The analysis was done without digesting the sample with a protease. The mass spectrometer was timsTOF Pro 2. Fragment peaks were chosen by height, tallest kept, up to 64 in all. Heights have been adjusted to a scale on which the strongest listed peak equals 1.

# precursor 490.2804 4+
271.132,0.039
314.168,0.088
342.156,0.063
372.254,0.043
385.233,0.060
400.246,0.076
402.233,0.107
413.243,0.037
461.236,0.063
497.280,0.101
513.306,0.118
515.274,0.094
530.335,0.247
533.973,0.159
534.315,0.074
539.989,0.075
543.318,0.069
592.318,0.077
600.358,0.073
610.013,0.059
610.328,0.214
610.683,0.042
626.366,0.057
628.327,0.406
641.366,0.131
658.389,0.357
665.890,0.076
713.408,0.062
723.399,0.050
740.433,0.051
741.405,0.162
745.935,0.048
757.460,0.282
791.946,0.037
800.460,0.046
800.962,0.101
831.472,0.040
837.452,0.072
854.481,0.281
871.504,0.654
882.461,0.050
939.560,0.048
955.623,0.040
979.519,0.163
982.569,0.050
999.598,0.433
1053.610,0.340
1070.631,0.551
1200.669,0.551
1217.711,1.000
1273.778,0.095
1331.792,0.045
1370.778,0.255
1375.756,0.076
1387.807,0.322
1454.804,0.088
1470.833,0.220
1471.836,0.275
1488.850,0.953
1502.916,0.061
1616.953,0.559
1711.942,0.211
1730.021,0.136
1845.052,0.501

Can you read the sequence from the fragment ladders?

The precursor has m/z 490.2804 and charge 4+, which gives a neutral mass of 1957.092 Da.

From the C-terminus, the y series, with water plus one proton (19.018) as its origin:
y? 530.335: +511.317 = an unassigned stretch
y? 658.389: +128.054 = Q
y? 757.460: +99.071 = V
y? 871.504: +114.044 = N
y? 999.598: +128.094 = K
y? 1070.631: +71.033 = A
y? 1217.711: +147.080 = F
y? 1387.807: +170.096 = possibly A + V, or G + L/I
y? 1488.850: +101.043 = T
y? 1616.953: +128.103 = K
y? 1730.021: +113.068 = L/I
y? 1845.052: +115.031 = D
End of the y ladder to MH+: 113.05 = A with the terminal +42.01

We read the b series from the N-terminus, starting from a proton (1.007):
b? 342.156: +341.149 = an unassigned stretch
b? 628.327: +286.171 = an unassigned stretch
b? 741.405: +113.078 = L/I

Across the two ladders, b 628.327 to the complement of y 1387.807: 57.03 = G

So far the sequence reads [Acetyl]-ADLKTGLFAKNVQ[511.317 Da], with masses in place of the unread parts. L is written for L/I.

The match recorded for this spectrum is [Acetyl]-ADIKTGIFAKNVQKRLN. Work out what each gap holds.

KRLN accounts for the 511.317 gap (calc. 511.323).
Its calculated mass is 1957.111 Da, and the precursor gives 1957.092.

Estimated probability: 98%
Ion assignments:
  314.17 a3
  342.16 b3
  400.25 internal IKTG
  413.24 internal AKNV
  513.31 y4-NH3
  530.34 y4
  592.32 b11-H2O²⁺
  628.33 b6
  641.37 y5-NH3
  658.39 y5
  665.89 y11²⁺
  713.41 a7
  723.40 b7-H2O
  740.43 y6-NH3
  741.41 b7
  757.46 y6
  800.46 y14-NH3²⁺
  854.48 y7-NH3
  871.50 y7
  982.57 y8-NH3
  999.60 y8
  1053.61 y9-NH3
  1070.63 y9
  1200.67 y10-NH3
  1217.71 y10
  1370.78 y12-NH3
  1387.81 y12
  1470.83 y13-H2O
  1471.84 y13-NH3
  1488.85 y13
  1616.95 y14
  1730.02 y15
  1845.05 y16